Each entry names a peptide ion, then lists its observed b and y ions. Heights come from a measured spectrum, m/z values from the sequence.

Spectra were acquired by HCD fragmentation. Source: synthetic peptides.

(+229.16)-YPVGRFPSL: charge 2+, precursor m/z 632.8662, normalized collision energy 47
132.102 2 y1
219.134 11 y2
316.187 27 y3
393.234 100 b1
401.742 10 b5++
463.255 6 y4
490.286 9 b2
589.355 14 b3
619.356 2 y5
646.376 9 b4
676.378 4 y6
775.446 2 y7
872.499 13 y8

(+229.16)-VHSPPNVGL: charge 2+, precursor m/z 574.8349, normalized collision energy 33
132.102 3 y1
189.123 6 y2
288.192 4 y3
325.695 12 b4++
329.239 7 b1
374.221 2 b5++
431.243 100 b6++
466.298 23 b2
480.777 41 b7++
499.287 5 y5
509.288 24 b8++
553.330 56 b3
596.340 20 y6
650.382 3 b4
683.372 1 y7
861.478 14 b6
960.546 1 b7
1017.568 1 b8

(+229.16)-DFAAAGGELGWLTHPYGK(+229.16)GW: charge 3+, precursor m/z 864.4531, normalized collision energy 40
262.119 1 y2
338.703 1 y4++
345.197 28 b1
420.234 2 y5++
468.761 12 y6++
492.266 19 b2
537.290 4 y7++
563.303 29 b3
619.377 9 y3
634.340 39 b4
676.398 40 y4
705.377 29 b5
762.398 16 b6
819.420 21 b7
839.461 24 y5
936.514 100 y6
948.462 55 b8
1061.547 19 b9
1073.573 4 y7
1118.568 44 b10
1174.621 5 y8
1287.705 3 y9
1304.647 8 b11
1417.731 4 b12
1518.779 2 b13

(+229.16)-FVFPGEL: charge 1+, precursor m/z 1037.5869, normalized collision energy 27
377.239 19 b1
415.219 11 y4
476.307 48 b2
562.287 9 y5
623.375 100 b3
720.428 3 b4
777.450 3 b5
906.492 14 b6

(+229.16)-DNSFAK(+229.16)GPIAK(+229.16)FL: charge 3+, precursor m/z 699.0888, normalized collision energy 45
132.102 1 y1
279.170 3 y2
345.197 100 b1
459.240 32 b2
546.272 48 b3
561.321 18 b6++
589.832 24 b7++
636.428 19 y3
638.359 6 b8++
693.341 39 b4
694.901 11 b9++
707.465 24 y4
730.419 7 b10++
764.378 30 b5
820.549 5 y5
917.602 10 y6
974.624 16 y7
1121.635 4 b6

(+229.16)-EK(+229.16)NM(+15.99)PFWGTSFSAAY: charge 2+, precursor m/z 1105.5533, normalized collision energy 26
253.118 3 y2
324.155 1 y3
359.213 4 b1
411.187 1 y4
558.256 2 y5
645.288 2 y6
704.378 18 b7++
716.471 3 b2
732.889 8 b8++
783.413 19 b9++
803.357 4 y8
826.929 26 b10++
830.514 4 b3
900.463 28 b11++
943.979 41 b12++
977.549 15 b4
979.498 62 b13++
989.436 8 y9
1015.016 100 b14++
1221.670 7 b6
1233.557 4 y11
1407.750 5 b7

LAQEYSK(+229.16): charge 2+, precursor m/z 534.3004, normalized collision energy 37
185.128 20 b2
313.187 10 b3
376.276 43 y1
442.230 6 b4
463.308 100 y2
626.371 80 y3
755.414 54 y4
883.472 8 y5

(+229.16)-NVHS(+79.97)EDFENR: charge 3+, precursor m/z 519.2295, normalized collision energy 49
175.119 24 y1
289.162 22 y2
290.674 4 b3++
344.213 100 b1
418.204 5 y3
443.282 41 b2
565.273 17 y4
580.340 3 b3
680.300 5 y5
809.342 2 y6

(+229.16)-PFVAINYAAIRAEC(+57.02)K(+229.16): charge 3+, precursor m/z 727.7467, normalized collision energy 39
376.276 100 y1
446.747 6 y5++
474.291 64 b2
536.306 44 y2
573.360 59 b3
644.397 77 b4
655.858 9 y9++
665.349 25 y3
712.880 14 y10++
723.427 8 b11++
736.386 42 y4
757.481 38 b5
769.422 12 y11++
804.940 25 y12++
823.467 11 b13++
854.474 17 y13++
871.524 42 b6
892.487 9 y5
928.009 6 y14++
1034.587 9 b7
1076.608 5 y7
1105.624 6 b8
1147.646 8 y8
1176.661 5 b9
1310.709 6 y9
1424.752 9 y10
1608.873 8 y12

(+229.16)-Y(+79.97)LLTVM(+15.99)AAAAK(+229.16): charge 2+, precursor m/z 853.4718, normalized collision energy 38
376.276 85 y1
447.313 74 y2
473.200 100 b1
518.350 62 y3
586.284 80 b2
589.387 51 y4
660.424 52 y5
699.368 83 b3
800.416 57 b4
807.460 11 y6
899.484 38 b5
906.528 7 y7
1007.576 7 y8
1046.520 6 b6
1117.557 6 b7
1120.660 4 y9
1188.594 5 b8
1259.631 4 b9
1330.668 4 b10

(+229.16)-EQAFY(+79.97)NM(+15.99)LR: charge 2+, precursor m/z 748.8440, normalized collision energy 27
175.119 95 y1
288.203 35 y2
359.213 100 b1
435.238 8 y3
487.271 68 b2
558.308 39 b3
705.377 35 b4
792.311 11 y5
939.379 19 y6
948.407 9 b5
1010.417 24 y7
1062.449 17 b6
1138.475 5 y8
1209.485 18 b7
1322.569 19 b8

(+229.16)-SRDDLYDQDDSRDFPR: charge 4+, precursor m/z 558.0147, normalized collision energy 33
175.119 7 y1
237.155 2 b2++
272.172 4 y2
294.669 10 b3++
352.182 35 b4++
389.204 100 y6++
408.724 3 b5++
419.240 20 y3
446.717 15 y7++
490.256 5 b6++
534.267 5 y4
547.769 33 b7++
568.260 12 y9++
604.273 15 b13+++
611.799 6 b8++
625.773 7 y10++
653.296 4 b14+++
669.312 16 b9++
703.357 3 b4
707.305 7 y11++
726.826 55 b10++
763.847 14 y12++
821.361 3 y13++

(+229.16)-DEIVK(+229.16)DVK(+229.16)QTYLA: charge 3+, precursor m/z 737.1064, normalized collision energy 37
203.139 8 y2
345.197 46 b1
474.240 39 b2
522.329 17 b5++
579.842 100 b6++
587.324 28 b3
629.376 17 b7++
686.392 19 b4
762.464 8 y9++
808.005 11 b8++
811.998 11 y10++
868.540 9 y11++
872.035 4 b9++
922.558 4 b10++
933.061 10 y12++
952.567 12 y6
1051.635 19 y7
1158.677 7 b6
1166.662 7 y8